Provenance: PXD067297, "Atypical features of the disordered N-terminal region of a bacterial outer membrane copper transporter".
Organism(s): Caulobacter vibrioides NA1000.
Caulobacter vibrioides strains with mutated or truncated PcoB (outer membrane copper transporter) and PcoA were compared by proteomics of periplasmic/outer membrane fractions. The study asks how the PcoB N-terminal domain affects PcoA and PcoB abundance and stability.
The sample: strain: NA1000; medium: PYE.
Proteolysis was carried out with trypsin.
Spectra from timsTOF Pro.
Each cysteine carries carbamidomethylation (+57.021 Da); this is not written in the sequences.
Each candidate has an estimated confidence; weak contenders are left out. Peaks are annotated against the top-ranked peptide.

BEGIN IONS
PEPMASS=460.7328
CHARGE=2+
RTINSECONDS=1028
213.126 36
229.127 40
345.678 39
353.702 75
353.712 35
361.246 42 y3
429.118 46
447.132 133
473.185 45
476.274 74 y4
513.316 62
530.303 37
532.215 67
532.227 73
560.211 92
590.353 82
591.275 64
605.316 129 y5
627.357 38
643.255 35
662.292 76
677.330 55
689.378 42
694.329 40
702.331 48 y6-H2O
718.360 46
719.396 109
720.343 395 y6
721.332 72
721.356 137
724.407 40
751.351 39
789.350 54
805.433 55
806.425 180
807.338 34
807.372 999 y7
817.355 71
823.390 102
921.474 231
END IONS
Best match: LSDEDLTK
ID confidence: 99%
Modified residues: none | Calculated mass: 919.4498 Da | Mass error: +1.3 ppm | Explained intensity: 41% | Source protein: Uncharacterized protein (CCNA_01784, A0A0H3C8T9) | Protein positions: 73-80 | Protein's organism: Caulobacter vibrioides | Neutral mass: 919.451 Da | Residues whose order the peaks leave open: L6-K8